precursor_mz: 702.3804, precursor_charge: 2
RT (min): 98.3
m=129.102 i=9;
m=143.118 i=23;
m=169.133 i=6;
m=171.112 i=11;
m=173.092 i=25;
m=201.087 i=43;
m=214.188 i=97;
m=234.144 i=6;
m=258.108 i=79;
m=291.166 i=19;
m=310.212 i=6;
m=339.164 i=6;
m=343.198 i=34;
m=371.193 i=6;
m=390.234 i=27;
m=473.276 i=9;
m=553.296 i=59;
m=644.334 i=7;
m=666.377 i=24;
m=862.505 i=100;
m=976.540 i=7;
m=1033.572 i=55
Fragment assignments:
m/z 129.102: y1-H2O
m/z 143.118: internal GI-CO
m/z 171.112: internal GI
m/z 173.092: a2
m/z 201.087: b2
m/z 234.144: y2
m/z 258.108: b3
m/z 291.166: y3
m/z 310.212: internal PVI
m/z 343.198: a4
m/z 371.193: b4
m/z 390.234: y4
m/z 473.276: internal PVIY
m/z 553.296: y5
m/z 666.377: y6
m/z 862.505: y8
m/z 976.540: y9
m/z 1033.572: y10
Hits:
1. AEGIGNPVIYVGSK - 99%
Modified residues: none
Theoretical neutral mass: 1402.7456 Da
Error: +0.4 ppm
Explained intensity: 82%
From protein: Phosphoribosylformylglycinamidine synthase subunit PurL (purL, B9L956)
Residues: 205-218
Observed mass: 1402.746 Da
Stretches of unproven order: A1-E2, P7-V8, S13-K14

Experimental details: Sample species: Nautilia sp. PV-1. Enzyme used for proteolysis: trypsin. Which instrument? Q Exactive HF.